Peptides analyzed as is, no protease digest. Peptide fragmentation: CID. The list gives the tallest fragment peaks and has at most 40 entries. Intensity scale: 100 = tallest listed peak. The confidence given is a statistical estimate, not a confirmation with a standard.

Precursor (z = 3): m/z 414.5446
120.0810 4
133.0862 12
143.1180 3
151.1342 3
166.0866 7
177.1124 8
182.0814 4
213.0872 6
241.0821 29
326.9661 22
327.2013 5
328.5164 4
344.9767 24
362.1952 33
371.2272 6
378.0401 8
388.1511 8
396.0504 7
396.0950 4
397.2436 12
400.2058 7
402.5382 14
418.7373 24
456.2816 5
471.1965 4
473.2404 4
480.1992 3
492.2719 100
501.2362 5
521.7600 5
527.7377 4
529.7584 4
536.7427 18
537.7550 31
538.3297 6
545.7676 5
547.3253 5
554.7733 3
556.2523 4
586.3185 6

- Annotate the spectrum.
  120.0810 -> imm. F, 182.0814 -> y1+, 241.0821 -> b2-H2O+, 328.5164 -> y7+++, 362.1952 -> y5++, 388.1511 -> b3-H2O+, 418.7373 -> y6++, 492.2719 -> y7++, 501.2362 -> b4-H2O+, 586.3185 -> y4+

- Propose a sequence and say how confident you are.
  EEFIHYLKY
Estimated confidence: confident, 99%